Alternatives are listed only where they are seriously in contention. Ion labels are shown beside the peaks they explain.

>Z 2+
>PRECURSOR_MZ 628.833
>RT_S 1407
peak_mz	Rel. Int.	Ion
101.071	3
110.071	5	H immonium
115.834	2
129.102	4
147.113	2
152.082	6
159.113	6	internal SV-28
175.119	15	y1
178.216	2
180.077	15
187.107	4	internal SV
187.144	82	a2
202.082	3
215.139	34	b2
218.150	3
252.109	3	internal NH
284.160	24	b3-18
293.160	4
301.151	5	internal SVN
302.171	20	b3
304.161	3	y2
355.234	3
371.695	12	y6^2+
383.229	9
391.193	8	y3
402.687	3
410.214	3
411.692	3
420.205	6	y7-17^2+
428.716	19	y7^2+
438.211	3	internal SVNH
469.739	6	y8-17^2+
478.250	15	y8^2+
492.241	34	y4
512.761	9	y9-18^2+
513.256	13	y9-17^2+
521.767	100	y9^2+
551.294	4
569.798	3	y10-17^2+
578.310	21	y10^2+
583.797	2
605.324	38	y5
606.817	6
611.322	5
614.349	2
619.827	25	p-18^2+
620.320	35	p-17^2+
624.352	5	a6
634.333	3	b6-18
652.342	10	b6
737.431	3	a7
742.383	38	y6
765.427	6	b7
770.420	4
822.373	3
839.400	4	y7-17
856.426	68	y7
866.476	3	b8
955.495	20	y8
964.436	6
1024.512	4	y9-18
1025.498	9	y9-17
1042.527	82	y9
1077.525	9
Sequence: TLSVNHLTSER, probability 0.99
Elemental formula: C52H89N17O19
Calculated mass: 1255.6521 Da
Intensity explained: 88%

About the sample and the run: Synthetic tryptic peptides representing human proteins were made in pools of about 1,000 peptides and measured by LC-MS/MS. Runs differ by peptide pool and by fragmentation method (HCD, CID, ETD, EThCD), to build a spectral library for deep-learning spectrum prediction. Conditions of this sample: run type: standard; material: synthetic tryptic peptide pool. The fragmentation method was HCD, and the measurements were made on Orbitrap Fusion ETD. Origin: chemical peptide synthesis.